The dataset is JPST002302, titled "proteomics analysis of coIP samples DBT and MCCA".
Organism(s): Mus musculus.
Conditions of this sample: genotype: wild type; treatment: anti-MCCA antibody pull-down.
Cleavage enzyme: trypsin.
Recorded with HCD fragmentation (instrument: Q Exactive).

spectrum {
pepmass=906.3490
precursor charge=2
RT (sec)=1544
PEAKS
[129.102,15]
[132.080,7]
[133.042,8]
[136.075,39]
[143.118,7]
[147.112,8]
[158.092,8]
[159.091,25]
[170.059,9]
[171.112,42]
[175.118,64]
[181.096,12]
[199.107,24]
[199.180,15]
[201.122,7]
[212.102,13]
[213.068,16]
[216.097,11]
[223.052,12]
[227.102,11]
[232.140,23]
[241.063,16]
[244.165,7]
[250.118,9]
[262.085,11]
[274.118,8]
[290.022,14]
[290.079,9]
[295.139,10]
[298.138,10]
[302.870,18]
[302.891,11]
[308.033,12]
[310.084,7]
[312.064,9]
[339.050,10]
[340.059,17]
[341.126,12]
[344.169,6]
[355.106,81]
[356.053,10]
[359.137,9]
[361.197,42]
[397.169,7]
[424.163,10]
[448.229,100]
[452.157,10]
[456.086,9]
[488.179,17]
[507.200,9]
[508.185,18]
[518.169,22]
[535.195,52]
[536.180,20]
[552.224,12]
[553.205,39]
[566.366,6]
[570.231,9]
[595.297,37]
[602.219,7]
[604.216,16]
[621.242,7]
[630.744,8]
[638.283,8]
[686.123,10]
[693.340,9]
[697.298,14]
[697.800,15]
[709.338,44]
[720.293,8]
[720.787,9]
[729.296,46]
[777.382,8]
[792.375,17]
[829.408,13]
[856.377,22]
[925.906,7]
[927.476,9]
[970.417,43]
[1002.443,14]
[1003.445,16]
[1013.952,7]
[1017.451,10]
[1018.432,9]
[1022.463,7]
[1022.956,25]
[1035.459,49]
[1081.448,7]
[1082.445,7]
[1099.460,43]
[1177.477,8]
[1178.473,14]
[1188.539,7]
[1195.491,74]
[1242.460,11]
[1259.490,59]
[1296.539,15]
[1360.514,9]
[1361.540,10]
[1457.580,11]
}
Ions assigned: 175.118 is y1; 361.197 is y2; 448.229 is y3; 595.297 is y4; 709.338 is y5; 856.377 is y6; 970.417 is y7; 1099.460 is y8; 1259.490 is y9; 1457.580 is y11; 729.296 is y11^2+; 241.063 is b2; 355.106 is b3; 452.157 is b4; 553.205 is b5; 158.092 is y1-NH3; 344.169 is y2-NH3; 792.375 is y6-CH4SO; 1035.459 is y8-CH4SO; 1081.448 is y8-H2O; 1195.491 is y9-CH4SO; 1242.460 is y9-NH3; 621.242 is y9-H2O^2+; 1296.539 is y10-CH4SO; 697.298 is y11-CH4SO^2+; 720.293 is y11-H2O^2+; 720.787 is y11-NH3^2+; 223.052 is b2-H2O; 535.195 is b5-H2O; 536.180 is b5-NH3; 213.068 is a2; 424.163 is a4; 171.112 is PT-CO internal; 181.096 is PT-H2O internal; 199.107 is PT internal; 212.102 is PN internal; 262.085 is TC(+57.02) internal; 274.118 is SW internal; 290.079 is C(+57.02)E internal; 341.126 is PTC(+57.02)-H2O internal; 359.137 is PTC(+57.02) internal; 488.179 is PTC(+57.02)E internal; 570.231 is PNPTC(+57.02) internal; 602.219 is PTC(+57.02)EN internal; 133.042 is C(cam) immonium; 159.091 is W immonium; 697.800 is y11-CH4SO^2+ isotope; 1082.445 is y8-H2O isotope
First choice: C(+39.99)PNPTC(+57.02)ENM(+15.99)NFSWR
Probability correct: 0.75
Precursor neutral mass: 1810.683 Da